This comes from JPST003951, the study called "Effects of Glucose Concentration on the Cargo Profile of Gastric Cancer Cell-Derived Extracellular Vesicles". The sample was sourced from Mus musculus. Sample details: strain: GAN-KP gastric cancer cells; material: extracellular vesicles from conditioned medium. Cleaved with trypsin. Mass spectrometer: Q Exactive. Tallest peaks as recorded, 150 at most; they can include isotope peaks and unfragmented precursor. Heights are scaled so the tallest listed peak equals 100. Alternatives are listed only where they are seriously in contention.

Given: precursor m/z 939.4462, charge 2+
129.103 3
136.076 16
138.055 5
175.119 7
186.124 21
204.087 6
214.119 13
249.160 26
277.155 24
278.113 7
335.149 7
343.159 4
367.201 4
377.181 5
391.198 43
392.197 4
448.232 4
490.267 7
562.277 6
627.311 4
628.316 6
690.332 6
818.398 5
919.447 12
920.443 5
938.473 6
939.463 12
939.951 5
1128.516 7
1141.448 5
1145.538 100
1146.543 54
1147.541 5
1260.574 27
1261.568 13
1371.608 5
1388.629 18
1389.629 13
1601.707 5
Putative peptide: LYNVQDPETQQNLC[Carbamidomethyl]R (confident)
Chemical formula: C78H124N24O28S
Share of listed intensity explained: 88%
Bonds covered: 12 of 14
Neutral mass: 1876.878 Da
Interpreted peaks: 175.119 -> y1, 335.149 -> y2, 448.232 -> y3, 562.277 -> y4, 690.332 -> y5, 818.398 -> y6, 919.447 -> y7, 1145.538 -> y9, 1260.574 -> y10, 1388.629 -> y11, 277.155 -> b2, 391.198 -> b3, 490.267 -> b4, 1128.516 -> y9-NH3, 1371.608 -> y11-NH3, 249.160 -> a2, 186.124 -> internal NV-CO, 214.119 -> internal NV, 278.113 -> internal YN, 343.159 -> internal VQD, 377.181 -> internal YNV, 136.076 -> immonium Y, 920.443 -> y7 13C, 1146.543 -> y9 13C, 1147.541 -> y9 13C2, 1261.568 -> y10 13C, 1389.629 -> y11 13C